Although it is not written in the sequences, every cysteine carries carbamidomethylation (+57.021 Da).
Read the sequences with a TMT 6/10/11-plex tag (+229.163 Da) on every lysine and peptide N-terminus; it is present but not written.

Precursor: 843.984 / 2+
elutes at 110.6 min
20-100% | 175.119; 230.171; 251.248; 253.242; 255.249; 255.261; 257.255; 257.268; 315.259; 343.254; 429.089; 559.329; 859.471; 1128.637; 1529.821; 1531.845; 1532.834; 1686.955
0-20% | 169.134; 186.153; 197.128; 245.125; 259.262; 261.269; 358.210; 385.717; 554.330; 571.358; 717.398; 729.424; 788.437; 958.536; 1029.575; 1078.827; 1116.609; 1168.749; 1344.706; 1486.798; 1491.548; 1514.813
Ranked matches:
1. LTN[Deamidated]GTAAVASPVLSR (near certain)
Elemental formula: C70[13C]4H128N19[15N]O24 | Bonds covered: 9 of 14 | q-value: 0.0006 | Protein: Drebrin 1 (A0A3Q2G3L2) | Position in protein: 70-84 | Taxon: Cyprinodon variegatus | Observed mass: 1685.953 Da | Order not shown by the fragments: T2-N3, G4-T5, P11-S14
Peak identities:
175.12 → y1
571.36 → y5
729.42 → y7
1128.64 → y12
1344.71 → y14
343.25 → b1
559.33 → b3
717.40 → b5
788.44 → b6
859.47 → b7
958.54 → b8
1029.58 → b9
1116.61 → b10
245.13 → y2-NH3
358.21 → y3-NH3
554.33 → y5-NH3
315.26 → a1
1686.96 → p
230.17 → whole tag

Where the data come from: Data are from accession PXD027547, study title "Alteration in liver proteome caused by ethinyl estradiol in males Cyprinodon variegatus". The sample was sourced from Cyprinodon variegatus. The peptides result from digestion with trypsin. For these measurements the instrument was LTQ Orbitrap Elite.